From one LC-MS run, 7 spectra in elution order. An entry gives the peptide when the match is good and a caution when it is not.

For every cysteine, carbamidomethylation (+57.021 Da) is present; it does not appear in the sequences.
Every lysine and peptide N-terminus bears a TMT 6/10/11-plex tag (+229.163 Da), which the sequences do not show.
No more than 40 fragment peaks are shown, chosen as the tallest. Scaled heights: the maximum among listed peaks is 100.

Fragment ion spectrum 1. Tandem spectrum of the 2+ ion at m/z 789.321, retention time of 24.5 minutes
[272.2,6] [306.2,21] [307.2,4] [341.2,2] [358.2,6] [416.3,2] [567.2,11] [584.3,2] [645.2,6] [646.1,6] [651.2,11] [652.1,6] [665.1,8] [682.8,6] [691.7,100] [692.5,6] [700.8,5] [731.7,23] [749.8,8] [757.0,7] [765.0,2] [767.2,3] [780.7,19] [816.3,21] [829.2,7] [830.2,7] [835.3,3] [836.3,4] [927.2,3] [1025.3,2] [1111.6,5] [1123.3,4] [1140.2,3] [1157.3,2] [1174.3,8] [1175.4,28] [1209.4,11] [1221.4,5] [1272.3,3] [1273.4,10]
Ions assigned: 306.2: y2, 651.2: y5, 1174.3: b10-H3PO4, 829.2: b7-H3PO4, 652.1: y5 isotope, 645.2: b5, 835.3: y7-H3PO4, 1272.3: b10, 927.2: b7, 416.3: b2, 1157.3: b9
Match: SVGGDS(+79.97)DTEDMR
Assignment confidence: fairly high
Also possible: S(+79.97)VGGDSDTEDMR [very low]
Same sequence; the site is what is uncertain.
Modified residues: phosphorylation on S6
Calculated monoisotopic mass: 1576.6279 Da
Explained intensity: 18%

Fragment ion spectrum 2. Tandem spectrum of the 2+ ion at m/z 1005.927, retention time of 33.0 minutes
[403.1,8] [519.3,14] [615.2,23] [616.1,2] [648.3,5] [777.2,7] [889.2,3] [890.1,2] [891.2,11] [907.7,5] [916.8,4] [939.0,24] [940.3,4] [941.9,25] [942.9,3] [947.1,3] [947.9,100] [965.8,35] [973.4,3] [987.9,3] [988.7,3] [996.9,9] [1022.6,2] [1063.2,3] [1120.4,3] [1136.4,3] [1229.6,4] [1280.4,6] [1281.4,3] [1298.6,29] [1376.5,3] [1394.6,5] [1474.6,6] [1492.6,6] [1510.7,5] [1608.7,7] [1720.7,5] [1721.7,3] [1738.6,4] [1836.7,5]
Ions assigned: 1298.6: b11-H3PO4, 615.2: y5, 519.3: b3, 891.2: b6, 996.9: p-H2O^2, 403.1: y3, 1608.7: b13, 777.2: b5, 1492.6: y13, 1474.6: y13-H2O, 1510.7: b13-H3PO4, 1394.6: y13-H3PO4, 1836.7: b15, 648.3: b4, 1738.6: b15-H3PO4, 1229.6: b10, 1063.2: y9, 1120.4: y10, 1136.4: y11-H3PO4, 1022.6: y10-H3PO4, 616.1: y5 isotope
Match: SSDEENGPPSS(+79.97)PDLDR
Assignment confidence: high
Modified residues: phosphorylation on S11
Calculated monoisotopic mass: 2009.8418 Da
Explained intensity: 40%

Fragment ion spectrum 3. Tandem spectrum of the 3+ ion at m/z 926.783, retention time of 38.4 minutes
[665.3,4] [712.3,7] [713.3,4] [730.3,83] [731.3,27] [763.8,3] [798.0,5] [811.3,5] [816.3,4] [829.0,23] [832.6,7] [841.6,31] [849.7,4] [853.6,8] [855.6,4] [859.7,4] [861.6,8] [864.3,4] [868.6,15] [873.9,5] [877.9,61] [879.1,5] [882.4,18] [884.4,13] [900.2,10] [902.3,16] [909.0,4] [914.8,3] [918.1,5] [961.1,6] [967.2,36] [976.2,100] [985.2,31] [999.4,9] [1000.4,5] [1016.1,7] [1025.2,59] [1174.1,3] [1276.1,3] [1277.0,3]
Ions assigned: 976.2: b16-H3PO4^2, 730.3: y4, 1025.2: b16^2, 967.2: b15^2, 841.6: b13-H3PO4^2, 731.3: y4 isotope, 902.3: y6, 884.4: y6-H2O, 999.4: y7, 712.3: y4-H2O, 1000.4: y7 isotope, 816.3: b5
Match: GDREEEVERPVSS(+79.97)PGDPEQK
Assignment confidence: low
Also possible: GDREEEVERPVS(+79.97)SPGDPEQK [very low]
Same sequence; the site is what is uncertain.

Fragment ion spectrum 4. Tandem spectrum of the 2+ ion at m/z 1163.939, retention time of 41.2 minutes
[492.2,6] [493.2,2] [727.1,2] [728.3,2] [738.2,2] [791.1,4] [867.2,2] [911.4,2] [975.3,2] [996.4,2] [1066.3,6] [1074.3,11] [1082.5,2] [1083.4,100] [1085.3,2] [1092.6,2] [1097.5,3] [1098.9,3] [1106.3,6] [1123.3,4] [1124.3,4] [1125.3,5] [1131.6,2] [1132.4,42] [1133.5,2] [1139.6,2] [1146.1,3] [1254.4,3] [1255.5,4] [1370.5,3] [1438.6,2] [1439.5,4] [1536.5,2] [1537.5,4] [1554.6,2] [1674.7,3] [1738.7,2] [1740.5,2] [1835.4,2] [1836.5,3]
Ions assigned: 492.2: y4, 1125.3: y9, 791.1: b5, 1254.4: y10, 1438.6: y12-H3PO4, 996.4: y8, 975.3: b7-H3PO4, 867.2: y7, 738.2: y6, 493.2: y4 isotope
Match: M(+15.99)LGEDS(+79.97)DEEEEMDTSER
Assignment confidence: fairly high
Modified residues: oxidation on M1 and phosphorylation on S6
Calculated monoisotopic mass: 2325.8705 Da
Explained intensity: 11%

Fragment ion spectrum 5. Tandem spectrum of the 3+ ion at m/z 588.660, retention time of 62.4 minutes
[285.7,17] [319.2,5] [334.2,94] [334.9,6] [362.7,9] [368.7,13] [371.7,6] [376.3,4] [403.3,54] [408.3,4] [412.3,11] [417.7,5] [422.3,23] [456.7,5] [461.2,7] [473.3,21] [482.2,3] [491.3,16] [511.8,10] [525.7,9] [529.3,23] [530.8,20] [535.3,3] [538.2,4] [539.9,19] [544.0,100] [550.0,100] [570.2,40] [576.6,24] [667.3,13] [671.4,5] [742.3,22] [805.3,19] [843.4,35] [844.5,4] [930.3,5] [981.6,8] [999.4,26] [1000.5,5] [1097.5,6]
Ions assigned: 334.2: y4^2, 570.2: y3 or b4, 843.4: b7, 999.4: b9-H3PO4, 422.3: b7^2, 742.3: b6, 473.3: y2, 285.7: y3^2 or b4^2, 667.3: y4, 368.7: y5-H3PO4^2, 412.3: y6-H3PO4^2, 511.8: y7^2, 362.7: b6-H2O^2, 461.2: y6^2, 1097.5: b9, 371.7: b6^2, 456.7: b8-H2O^2, 1000.5: b9-H3PO4 isotope, 930.3: b8, 417.7: y5^2, 671.4: b5, 538.2: y8-H2O^2, 376.3: y1, 844.5: b7 isotope, 482.2: b3-NH3
Match: LVGATATSS(+79.97)PPPK
Assignment confidence: fairly high
Modified residues: phosphorylation on S9
Calculated monoisotopic mass: 1762.9636 Da
Explained intensity: 49%

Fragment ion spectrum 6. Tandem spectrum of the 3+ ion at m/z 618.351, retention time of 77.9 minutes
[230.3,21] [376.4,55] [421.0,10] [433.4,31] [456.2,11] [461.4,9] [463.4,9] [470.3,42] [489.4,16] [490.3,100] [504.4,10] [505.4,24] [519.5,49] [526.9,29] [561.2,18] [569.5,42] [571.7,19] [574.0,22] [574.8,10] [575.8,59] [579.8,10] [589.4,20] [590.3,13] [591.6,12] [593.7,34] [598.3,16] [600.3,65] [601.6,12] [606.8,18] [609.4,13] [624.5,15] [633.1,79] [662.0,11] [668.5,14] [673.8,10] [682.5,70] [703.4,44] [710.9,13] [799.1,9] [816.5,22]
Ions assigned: 490.3: y3, 633.1: b9^2, 682.5: b10^2, 575.8: b8^2, 376.4: y1, 519.5: b7^2, 703.4: y5, 433.4: y2, 526.9: b8-H3PO4^2, 816.5: y6, 589.4: y4, 710.9: b11^2, 662.0: b11-H3PO4^2, 421.0: b6-H3PO4^2
Match: RASS(+79.97)LNVLNVGGK
Assignment confidence: medium
Also possible: RAS(+79.97)SLNVLNVGGK [very low]
Same sequence; the site is what is uncertain.

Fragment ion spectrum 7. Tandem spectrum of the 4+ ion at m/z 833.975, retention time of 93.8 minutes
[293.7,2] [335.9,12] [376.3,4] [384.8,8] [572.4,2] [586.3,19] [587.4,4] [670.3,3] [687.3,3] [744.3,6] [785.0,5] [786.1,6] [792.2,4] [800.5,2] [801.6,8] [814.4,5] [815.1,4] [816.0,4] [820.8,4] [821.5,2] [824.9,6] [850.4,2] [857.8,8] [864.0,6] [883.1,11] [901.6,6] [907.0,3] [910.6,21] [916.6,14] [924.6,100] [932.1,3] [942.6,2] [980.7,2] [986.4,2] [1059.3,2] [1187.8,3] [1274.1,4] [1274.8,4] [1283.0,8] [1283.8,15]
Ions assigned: 586.3: y3, 916.6: b21^3 or y23^3, 335.9: b2-H3PO4^2, 883.1: b20^3, 857.8: b19-H2O^3, 744.3: y5, 376.3: y1, 1187.8: b17^2, 687.3: y4, 1059.3: b14^2
Match: KT(+79.97)PEVVQSTRPIIEGSISQGTPIK
Assignment confidence: low
Also possible: KTPEVVQSTRPIIEGS(+79.97)ISQGTPIK [very low]; KTPEVVQS(+79.97)TRPIIEGSISQGTPIK [very low]; KTPEVVQST(+79.97)RPIIEGSISQGTPIK [very low]
Same sequence; the site is what is uncertain.

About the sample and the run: The specimen is from Homo sapiens. Conditions of this sample: strain: HEK293T; material: cells; extract: phosphopeptide enrichment (Fe-NTA); fraction: 1. Protease used: trypsin. Spectra were acquired by CID fragmentation; the instrument was Orbitrap Fusion Lumos. The fragment scans are low resolution (about ±0.5 m/z).